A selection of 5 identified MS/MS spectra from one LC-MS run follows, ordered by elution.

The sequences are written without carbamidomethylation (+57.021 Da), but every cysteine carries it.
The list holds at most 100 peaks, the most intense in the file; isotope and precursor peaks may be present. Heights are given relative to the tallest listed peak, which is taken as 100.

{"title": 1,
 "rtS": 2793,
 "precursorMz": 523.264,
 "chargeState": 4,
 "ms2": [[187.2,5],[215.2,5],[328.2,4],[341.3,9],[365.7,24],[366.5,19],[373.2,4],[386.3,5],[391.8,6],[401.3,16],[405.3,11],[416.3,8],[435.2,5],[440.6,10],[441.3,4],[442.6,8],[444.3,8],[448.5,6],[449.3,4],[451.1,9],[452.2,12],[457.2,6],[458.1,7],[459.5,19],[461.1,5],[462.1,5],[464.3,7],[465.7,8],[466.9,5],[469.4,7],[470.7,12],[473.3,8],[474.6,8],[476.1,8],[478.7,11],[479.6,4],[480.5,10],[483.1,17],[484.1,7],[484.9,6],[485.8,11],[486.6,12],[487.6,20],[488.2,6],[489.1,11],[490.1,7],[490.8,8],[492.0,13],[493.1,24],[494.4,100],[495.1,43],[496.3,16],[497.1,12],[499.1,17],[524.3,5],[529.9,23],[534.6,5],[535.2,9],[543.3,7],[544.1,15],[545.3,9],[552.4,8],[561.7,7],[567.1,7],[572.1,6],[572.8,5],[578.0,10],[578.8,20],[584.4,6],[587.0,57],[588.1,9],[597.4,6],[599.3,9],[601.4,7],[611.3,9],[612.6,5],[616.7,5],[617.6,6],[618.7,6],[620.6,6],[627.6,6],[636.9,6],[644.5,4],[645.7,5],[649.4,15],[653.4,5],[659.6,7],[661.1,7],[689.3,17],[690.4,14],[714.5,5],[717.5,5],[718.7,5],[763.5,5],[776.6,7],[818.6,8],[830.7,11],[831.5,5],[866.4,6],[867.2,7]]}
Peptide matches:
- KIVSDGNGM[+15.9949]NAWVAWRNR (confidence 99%)
What each peak is:
| m/z | ion |
|---|---|
| 341.3 | b3 |
| 401.3 | y6++ |
| 494.4 | y7++ |
| 529.9 | y8++ |
| 587.0 | y9++ |

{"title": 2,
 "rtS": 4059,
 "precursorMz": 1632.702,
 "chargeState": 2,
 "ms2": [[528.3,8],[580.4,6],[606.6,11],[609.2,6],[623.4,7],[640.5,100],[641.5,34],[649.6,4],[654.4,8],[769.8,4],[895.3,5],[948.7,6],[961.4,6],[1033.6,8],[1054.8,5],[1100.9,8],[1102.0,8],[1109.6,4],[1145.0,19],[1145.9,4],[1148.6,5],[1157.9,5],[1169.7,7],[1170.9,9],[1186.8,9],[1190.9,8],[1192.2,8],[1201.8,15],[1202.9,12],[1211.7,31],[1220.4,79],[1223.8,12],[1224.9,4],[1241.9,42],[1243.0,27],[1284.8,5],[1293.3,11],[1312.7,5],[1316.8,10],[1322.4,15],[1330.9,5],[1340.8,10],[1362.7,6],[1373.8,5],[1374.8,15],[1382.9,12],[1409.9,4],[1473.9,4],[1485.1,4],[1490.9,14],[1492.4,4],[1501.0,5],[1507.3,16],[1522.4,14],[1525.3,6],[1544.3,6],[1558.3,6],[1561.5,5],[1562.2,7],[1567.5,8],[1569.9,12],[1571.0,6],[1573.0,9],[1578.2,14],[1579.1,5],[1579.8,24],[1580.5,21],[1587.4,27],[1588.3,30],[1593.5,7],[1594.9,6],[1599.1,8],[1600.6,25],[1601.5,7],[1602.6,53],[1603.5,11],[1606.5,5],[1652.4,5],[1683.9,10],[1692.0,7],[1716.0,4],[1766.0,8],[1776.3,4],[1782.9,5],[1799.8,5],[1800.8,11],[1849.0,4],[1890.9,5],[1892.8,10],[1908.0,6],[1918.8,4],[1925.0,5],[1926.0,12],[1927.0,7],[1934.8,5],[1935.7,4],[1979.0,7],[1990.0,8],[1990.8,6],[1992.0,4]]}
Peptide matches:
- NTWVPVEGSRDVCNCCETGNCEPPALSR (confidence 99%)
What each peak is:
| m/z | ion |
|---|---|
| 580.4 | b5-H2O |
| 640.5 | y6 |
| 641.5 | y6 isotope |
| 769.8 | y7 |
| 1100.9 | y10 |
| 1109.6 | b10-NH3 |
| 1201.8 | y11 |
| 1202.9 | y11 isotope |
| 1220.4 | y21++ |
| 1223.8 | b11-H2O |
| 1241.9 | b11 |
| 1243.0 | b11 isotope |
| 1284.8 | y22++ |
| 1330.9 | y12 |
| 1340.8 | b12 |
| 1382.9 | y24++ |
| 1473.9 | y13-NH3 |
| 1490.9 | y13 |
| 1501.0 | b13 |
| 1525.3 | y26++ |
| 1908.0 | y16-NH3 |
| 1925.0 | y16 |
| 1934.8 | b16 |
| 1935.7 | b16 isotope |

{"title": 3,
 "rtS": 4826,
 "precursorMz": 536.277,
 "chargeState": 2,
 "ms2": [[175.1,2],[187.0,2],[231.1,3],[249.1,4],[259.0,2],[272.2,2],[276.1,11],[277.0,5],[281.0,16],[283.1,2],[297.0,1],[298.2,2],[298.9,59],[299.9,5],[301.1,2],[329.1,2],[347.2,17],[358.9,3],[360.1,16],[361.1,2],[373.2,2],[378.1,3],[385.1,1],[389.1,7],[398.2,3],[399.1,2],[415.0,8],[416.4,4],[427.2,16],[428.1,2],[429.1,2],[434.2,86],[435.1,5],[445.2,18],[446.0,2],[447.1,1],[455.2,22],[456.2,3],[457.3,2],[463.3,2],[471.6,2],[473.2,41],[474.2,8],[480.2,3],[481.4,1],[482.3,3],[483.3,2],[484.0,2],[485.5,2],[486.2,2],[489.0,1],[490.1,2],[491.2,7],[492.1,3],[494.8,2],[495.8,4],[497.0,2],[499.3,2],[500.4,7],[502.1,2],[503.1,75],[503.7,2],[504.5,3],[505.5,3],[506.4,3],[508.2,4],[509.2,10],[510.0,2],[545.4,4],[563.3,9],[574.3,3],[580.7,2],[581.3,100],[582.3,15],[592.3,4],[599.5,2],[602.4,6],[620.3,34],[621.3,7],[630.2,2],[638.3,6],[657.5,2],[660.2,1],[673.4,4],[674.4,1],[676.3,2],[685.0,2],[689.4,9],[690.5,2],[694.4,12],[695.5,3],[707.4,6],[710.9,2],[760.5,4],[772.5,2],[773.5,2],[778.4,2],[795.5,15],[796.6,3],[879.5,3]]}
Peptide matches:
- EFTLFSATR (confidence 99%)
What each peak is:
| m/z | ion |
|---|---|
| 249.1 | a2 |
| 276.1 | y2 |
| 347.2 | y3 |
| 360.1 | b3-H2O |
| 361.1 | b3-H2O isotope |
| 378.1 | b3 |
| 434.2 | y4 |
| 435.1 | y4 isotope |
| 473.2 | b4-H2O |
| 474.2 | b4-H2O isotope |
| 491.2 | b4 |
| 492.1 | b4 isotope |
| 563.3 | y5-H2O |
| 581.3 | y5 |
| 582.3 | y5 isotope |
| 620.3 | b5-H2O |
| 621.3 | b5-H2O isotope |
| 638.3 | b5 |
| 676.3 | y6-H2O |
| 694.4 | y6 |
| 695.5 | y6 isotope |
| 707.4 | b6-H2O |
| 795.5 | y7 |
| 796.6 | y7 isotope |

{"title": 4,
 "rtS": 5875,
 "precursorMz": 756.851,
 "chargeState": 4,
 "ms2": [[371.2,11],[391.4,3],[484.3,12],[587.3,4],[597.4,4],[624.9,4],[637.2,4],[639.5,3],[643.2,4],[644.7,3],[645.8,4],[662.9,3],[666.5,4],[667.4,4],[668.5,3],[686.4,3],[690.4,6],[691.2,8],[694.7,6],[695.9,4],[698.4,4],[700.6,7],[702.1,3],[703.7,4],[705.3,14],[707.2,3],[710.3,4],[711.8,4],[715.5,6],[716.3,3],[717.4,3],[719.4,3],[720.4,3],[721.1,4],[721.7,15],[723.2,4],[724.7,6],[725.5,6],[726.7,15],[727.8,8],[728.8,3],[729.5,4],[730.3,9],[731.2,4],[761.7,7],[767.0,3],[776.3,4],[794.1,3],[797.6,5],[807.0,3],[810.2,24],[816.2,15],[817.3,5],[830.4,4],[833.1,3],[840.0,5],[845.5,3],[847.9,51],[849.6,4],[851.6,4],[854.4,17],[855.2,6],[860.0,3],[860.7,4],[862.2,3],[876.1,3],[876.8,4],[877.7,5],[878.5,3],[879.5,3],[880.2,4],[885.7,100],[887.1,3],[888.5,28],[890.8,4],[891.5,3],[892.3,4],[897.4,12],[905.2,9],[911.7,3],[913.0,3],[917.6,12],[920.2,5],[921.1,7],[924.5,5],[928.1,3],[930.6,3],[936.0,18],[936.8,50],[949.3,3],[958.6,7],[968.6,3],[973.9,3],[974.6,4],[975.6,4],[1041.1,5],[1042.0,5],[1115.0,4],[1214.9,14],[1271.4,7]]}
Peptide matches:
- ASAWGSHNCGHGEDAGVVCAGFAELLPVR (confidence 90%)
What each peak is:
| m/z | ion |
|---|---|
| 371.2 | y3 |
| 484.3 | y4 |
| 597.4 | y5 |
| 726.7 | y6 |
| 727.8 | y6 isotope |
| 810.2 | b24+++ |
| 885.7 | b26+++ |
| 1214.9 | b24++ |

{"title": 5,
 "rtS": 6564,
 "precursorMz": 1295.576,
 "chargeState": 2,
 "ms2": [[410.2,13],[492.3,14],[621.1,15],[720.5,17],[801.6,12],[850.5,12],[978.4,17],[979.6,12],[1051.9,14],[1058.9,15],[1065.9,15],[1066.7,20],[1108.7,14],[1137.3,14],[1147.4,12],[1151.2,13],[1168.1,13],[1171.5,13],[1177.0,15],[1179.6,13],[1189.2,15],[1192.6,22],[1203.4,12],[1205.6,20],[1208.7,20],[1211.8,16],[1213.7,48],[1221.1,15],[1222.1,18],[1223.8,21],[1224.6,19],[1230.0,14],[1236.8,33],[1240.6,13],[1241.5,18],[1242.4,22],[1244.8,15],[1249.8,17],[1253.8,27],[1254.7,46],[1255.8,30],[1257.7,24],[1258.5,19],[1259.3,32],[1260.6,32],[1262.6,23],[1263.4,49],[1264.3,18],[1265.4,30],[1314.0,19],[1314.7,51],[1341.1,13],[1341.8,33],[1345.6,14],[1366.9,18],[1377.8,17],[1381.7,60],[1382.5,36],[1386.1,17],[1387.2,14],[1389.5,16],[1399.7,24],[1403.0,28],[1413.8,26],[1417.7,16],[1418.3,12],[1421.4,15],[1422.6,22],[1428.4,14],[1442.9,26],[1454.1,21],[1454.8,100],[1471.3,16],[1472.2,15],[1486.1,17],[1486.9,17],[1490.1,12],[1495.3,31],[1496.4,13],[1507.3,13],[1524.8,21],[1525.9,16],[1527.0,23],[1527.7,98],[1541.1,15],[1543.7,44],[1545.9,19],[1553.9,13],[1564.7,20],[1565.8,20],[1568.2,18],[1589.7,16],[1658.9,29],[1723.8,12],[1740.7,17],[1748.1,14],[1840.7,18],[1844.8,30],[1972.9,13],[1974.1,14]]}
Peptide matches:
- ISVTESEWDTGATFSCVVEGEMR (confidence 99%)
What each peak is:
| m/z | ion |
|---|---|
| 492.3 | y4 |
| 720.5 | y6 |
| 801.6 | y7-H2O |
| 1066.7 | y9 |
| 1205.6 | b11 |
| 1213.7 | y10 |
| 1314.7 | y11 |
| 1377.8 | b13 |
| 1442.9 | y13 |
| 1524.8 | b14 |
| 1525.9 | b14 isotope |
| 1543.7 | y14 |
| 1658.9 | y15 |
| 1844.8 | y16 |

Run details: The analysed material came from Gallus gallus. Sample details: strain: Lohmann Tradition laying hens; material: egg vitelline membrane; time: 28 days storage; treatment: storage at 4 °C. Proteolysis: trypsin. For these measurements the instrument was LTQ Orbitrap Velos. Expect fragment mass errors of up to 0.5 m/z.